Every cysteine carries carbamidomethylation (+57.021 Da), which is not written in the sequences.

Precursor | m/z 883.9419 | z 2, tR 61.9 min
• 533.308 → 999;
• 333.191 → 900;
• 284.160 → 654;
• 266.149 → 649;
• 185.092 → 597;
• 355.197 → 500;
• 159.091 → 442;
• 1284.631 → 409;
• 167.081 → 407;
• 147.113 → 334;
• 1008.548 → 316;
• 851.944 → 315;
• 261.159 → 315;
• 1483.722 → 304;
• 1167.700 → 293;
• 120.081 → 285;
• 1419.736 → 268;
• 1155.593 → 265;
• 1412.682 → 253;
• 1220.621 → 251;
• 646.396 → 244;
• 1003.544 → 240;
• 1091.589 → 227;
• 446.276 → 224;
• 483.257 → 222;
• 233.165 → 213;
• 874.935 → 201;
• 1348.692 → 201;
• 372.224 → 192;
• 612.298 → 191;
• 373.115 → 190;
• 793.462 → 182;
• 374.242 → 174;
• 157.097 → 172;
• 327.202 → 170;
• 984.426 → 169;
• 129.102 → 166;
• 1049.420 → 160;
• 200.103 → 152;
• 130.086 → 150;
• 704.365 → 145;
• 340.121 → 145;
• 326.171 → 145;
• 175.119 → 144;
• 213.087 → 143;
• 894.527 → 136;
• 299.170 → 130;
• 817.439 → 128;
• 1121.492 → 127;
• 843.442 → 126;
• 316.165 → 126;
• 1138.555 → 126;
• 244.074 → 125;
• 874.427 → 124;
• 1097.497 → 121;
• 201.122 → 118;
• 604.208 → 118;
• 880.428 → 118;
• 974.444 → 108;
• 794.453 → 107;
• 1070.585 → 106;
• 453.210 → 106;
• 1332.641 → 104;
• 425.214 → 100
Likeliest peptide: PSVAQEM[+15.9949]NTFISLWK
Reliability: 99%
PTMs: oxidation on M7 | Formula: C80H123N19O24S | Monoisotopic mass: 1765.8709 Da | Precursor mass error: -0.9 ppm | Matched intensity: 72% | Bonds covered: 12 of 14 | Organism: Homo sapiens | Measured neutral mass: 1765.869 Da
Peak identities:
• 533.308 → 999 [y4];
• 333.191 → 900 [y2];
• 284.160 → 654 [b3];
• 266.149 → 649 [b3-18];
• 185.092 → 597 [b2];
• 355.197 → 500 [b4];
• 159.091 → 442 [imm W];
• 1284.631 → 409 [y10];
• 167.081 → 407 [b2-18];
• 147.113 → 334 [y1];
• 1008.548 → 316 [y8];
• 851.944 → 315 [precursor-64^2+];
• 261.159 → 315 [int FI];
• 1483.722 → 304 [y12];
• 1167.700 → 293 [unknown];
• 120.081 → 285 [imm F];
• 1419.736 → 268 [unknown];
• 1155.593 → 265 [y9];
• 1412.682 → 253 [y11];
• 1220.621 → 251 [unknown];
• 646.396 → 244 [y5];
• 1003.544 → 240 [unknown];
• 1091.589 → 227 [y9-64];
• 446.276 → 224 [y3];
• 483.257 → 222 [b5];
• 233.165 → 213 [int FI-28];
• 874.935 → 201 [precursor-18^2+];
• 1348.692 → 201 [y11-64];
• 372.224 → 192 [unknown];
• 612.298 → 191 [b6];
• 373.115 → 190 [unknown];
• 793.462 → 182 [y6];
• 374.242 → 174 [unknown];
• 157.097 → 172 [a2];
• 327.202 → 170 [a4];
• 984.426 → 169 [unknown];
• 129.102 → 166 [y1-18];
• 1049.420 → 160 [unknown];
• 200.103 → 152 [int AQ];
• 130.086 → 150 [y1-17];
• 704.365 → 145 [unknown];
• 340.121 → 145 [unknown];
• 326.171 → 145 [unknown];
• 175.119 → 144 [unknown];
• 213.087 → 143 [unknown];
• 894.527 → 136 [unknown];
• 299.170 → 130 [int VAQ];
• 817.439 → 128 [unknown];
• 1121.492 → 127 [b10];
• 843.442 → 126 [unknown];
• 316.165 → 126 [y2-17];
• 1138.555 → 126 [y9-17];
• 244.074 → 125 [unknown];
• 874.427 → 124 [unknown];
• 1097.497 → 121 [unknown];
• 201.122 → 118 [int IS];
• 604.208 → 118 [unknown];
• 880.428 → 118 [unknown];
• 974.444 → 108 [unknown];
• 794.453 → 107 [unknown];
• 1070.585 → 106 [unknown];
• 453.210 → 106 [unknown];
• 1332.641 → 104 [unknown];
• 425.214 → 100 [unknown]

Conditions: This sample is of Homo sapiens origin. How were the ions fragmented? By HCD.